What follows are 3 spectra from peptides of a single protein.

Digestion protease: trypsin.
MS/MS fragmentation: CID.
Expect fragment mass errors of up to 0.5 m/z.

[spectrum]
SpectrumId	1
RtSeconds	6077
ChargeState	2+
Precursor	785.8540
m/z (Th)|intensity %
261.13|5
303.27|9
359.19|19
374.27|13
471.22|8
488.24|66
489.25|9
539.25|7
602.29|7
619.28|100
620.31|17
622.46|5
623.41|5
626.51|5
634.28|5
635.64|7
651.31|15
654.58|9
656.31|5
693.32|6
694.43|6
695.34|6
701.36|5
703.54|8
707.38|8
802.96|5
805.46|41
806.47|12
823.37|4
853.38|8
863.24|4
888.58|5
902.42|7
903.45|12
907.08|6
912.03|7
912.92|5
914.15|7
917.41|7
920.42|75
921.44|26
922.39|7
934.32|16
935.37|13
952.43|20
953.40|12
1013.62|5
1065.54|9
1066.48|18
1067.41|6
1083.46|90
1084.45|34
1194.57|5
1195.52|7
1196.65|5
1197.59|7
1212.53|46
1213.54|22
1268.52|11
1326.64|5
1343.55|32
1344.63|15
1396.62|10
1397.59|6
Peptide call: NLMEYDSVMNAQR
Match confidence: secure, 99%
Matched peaks: 619.28 y5+; 1083.46 y9+; 920.42 y8+; 488.24 y4+ or b4+; 1212.53 y10+; 805.46 y7+; 1084.45 y9+ 13C; 1343.55 y11+; 921.44 y8+ 13C; 1213.54 y10+ 13C; 952.43 b8+; 359.19 b3+; 1066.48 b9-NH3+ or y9-NH3+; 620.31 y5+ 13C; 934.32 b8-H2O+; 1344.63 y11+ 13C; 651.31 b5+; 374.27 y3+; 806.47 y7+ 13C; 903.45 y8-NH3+; 953.40 b8+ 13C; 1268.52 b11+; 1396.62 b12+; 1065.54 b9-H2O+ or y9-H2O+; 303.27 y2+; 471.22 b4-NH3+ or y4-NH3+; 853.38 b7+; 602.29 y5-NH3+; 1195.52 y10-NH3+; 902.42 y8-H2O+; 1197.59 b10+; 1397.59 b12+ 13C; 1194.57 y10-H2O+; 623.41 a5+; 701.36 y6-NH3+; 1326.64 y11-NH3+; 1196.65 y10-NH3+ 13C; 634.28 b5-NH3+

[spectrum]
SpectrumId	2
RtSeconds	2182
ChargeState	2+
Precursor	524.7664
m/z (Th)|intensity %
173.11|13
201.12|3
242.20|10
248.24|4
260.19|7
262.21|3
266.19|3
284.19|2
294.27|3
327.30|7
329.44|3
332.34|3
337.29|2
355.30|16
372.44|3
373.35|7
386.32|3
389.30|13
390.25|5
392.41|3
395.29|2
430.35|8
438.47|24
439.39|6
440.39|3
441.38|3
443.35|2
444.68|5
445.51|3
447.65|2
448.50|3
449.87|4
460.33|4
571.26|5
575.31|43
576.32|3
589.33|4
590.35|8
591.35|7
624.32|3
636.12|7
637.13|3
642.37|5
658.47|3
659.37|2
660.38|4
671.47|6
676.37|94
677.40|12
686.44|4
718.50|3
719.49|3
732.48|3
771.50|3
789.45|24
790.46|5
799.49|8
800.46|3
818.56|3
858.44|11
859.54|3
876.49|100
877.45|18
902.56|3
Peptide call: TASLTDAGNAK
Match confidence: secure, 99%
Matched peaks: 876.49 y9+; 676.37 y7+; 575.31 y6+; 789.45 y8+; 877.45 y9+ 13C; 355.30 b4-H2O+; 389.30 y4+; 173.11 b2+; 677.40 y7+ 13C; 858.44 y9-H2O+; 242.20 b3-H2O+; 373.35 b4+; 260.19 b3+; 390.25 y4+ 13C; 571.26 b6-H2O+; 790.46 y8+ 13C; 642.37 b7-H2O+; 589.33 b6+; 660.38 b7+; 460.33 y5+; 771.50 y8-H2O+; 576.32 y6+ 13C; 332.34 y3+; 902.56 b10+; 201.12 y2-NH3+

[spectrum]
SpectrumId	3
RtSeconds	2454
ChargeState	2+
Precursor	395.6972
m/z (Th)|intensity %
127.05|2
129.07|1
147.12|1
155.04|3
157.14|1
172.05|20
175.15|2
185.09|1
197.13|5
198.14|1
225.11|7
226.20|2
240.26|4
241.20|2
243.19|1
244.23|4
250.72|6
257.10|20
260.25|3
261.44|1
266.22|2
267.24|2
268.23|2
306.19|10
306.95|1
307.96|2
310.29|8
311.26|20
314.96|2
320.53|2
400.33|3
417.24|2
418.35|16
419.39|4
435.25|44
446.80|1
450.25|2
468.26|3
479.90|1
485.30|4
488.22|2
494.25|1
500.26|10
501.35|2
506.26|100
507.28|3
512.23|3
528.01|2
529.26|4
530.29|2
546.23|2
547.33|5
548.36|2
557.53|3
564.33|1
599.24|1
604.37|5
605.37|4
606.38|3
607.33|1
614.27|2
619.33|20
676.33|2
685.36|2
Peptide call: GNIAEMR
Match confidence: secure, 99%
Matched peaks: 506.26 y4+; 435.25 y3+; 172.05 b2+; 619.33 y5+; 257.10 a3+; 306.19 y2+; 310.29 y5++; 485.30 b5+; 468.26 b5-NH3+; 507.28 y4+ 13C; 155.04 b2-NH3+; 417.24 y3-H2O+; 175.15 y1+; 268.23 b3-NH3+

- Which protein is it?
  Protein translocase subunit SecA (secA, Q6MR29, Bdellovibrio bacteriovorus).

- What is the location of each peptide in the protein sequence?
  GNIAEMR (97-103), TASLTDAGNAK (260-270), NLMEYDSVMNAQR (631-643).

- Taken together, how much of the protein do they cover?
  31 of 889 residues covered (3%).